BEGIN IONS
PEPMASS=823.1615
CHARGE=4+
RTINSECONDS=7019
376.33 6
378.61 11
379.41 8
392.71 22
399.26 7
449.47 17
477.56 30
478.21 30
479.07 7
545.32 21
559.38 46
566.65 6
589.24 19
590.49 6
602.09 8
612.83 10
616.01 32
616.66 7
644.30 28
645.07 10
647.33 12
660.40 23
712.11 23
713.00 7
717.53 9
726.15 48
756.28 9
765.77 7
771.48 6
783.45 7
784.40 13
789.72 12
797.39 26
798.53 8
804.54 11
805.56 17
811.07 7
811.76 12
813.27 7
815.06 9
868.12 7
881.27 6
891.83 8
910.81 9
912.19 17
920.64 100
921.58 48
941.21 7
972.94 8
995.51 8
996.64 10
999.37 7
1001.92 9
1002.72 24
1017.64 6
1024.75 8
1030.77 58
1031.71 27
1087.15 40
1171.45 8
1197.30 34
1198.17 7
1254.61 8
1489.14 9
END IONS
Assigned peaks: 920.64 [y16++], 1030.77 [y18++], 726.15 [b11++], 559.38 [b8++], 1087.15 [y19++], 1197.30 [y21++], 616.01 [b9++], 478.21 [b7++], 644.30 [b10++], 797.39 [y7], 660.40 [y6], 392.71 [b5++], 589.24 [y5], 449.47 [b6++], 784.40 [b5], 647.33 [b4], 996.64 [y9], 1001.92 [y17++], 798.53 [y7 isotope], 399.26 [y7++], 590.49 [b3]
Best candidate: (+229.16)-SC(+57.02)LGHLGYLGYPTLC(+57.02)EQDQAHAITVTR
Assignment confidence: 99%
Competing matches: none
Formula: C140[13C]4H226N39[15N]O44S2; Calculated mass: 3288.6223 Da; Explained intensity: 55%; Cleavages seen: 13 of 26; From protein: Mitochondrial Rho GTPase 2 (RHOT2, Q8IXI1); Residues: 375-401

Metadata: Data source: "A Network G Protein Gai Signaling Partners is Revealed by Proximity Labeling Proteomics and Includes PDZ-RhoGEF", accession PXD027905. Source organism: Homo sapiens. The sample was digested using trypsin. Peptides were fragmented with CID and the spectra were recorded on Orbitrap Fusion. The fragment scans are low resolution (about ±0.5 m/z).